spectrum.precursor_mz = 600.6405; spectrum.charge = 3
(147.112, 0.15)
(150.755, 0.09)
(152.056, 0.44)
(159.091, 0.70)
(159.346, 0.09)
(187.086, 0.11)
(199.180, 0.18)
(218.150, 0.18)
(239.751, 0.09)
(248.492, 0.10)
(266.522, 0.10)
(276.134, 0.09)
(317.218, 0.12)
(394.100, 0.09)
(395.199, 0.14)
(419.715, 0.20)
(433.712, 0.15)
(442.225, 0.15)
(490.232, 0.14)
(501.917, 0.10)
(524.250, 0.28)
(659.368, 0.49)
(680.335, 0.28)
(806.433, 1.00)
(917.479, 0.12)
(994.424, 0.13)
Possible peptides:
#1 LSH(cam)EVGWQFQDVVAK (60%)
#2 (cam)-LSHEVGWQFQDVVAK (15%)
#3 another sequence or form (25%)
Fragment matches (best match): [(147.112, "y1+"), (159.091, "immonium W"), (218.150, "y2+"), (276.134, "int QF"), (317.218, "y3+"), (395.199, "b3+"), (433.712, "b7++"), (490.232, "int FQDV"), (524.250, "b4+"), (659.368, "y6+"), (680.335, "b6+"), (806.433, "y7+"), (917.479, "y8-NH3+")]

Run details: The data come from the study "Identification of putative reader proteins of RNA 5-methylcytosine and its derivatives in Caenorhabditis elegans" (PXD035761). The sample was prepared from Caenorhabditis elegans. Experimental condition: material: whole worm lysate, RNA bait pulldown; time: gravid adult; medium: NGM plates with E. coli HB101. The digest was prepared with trypsin. Run on Q Exactive. Multiply charged fragments may be listed at their singly charged m/z, since the data were charge-deconvoluted.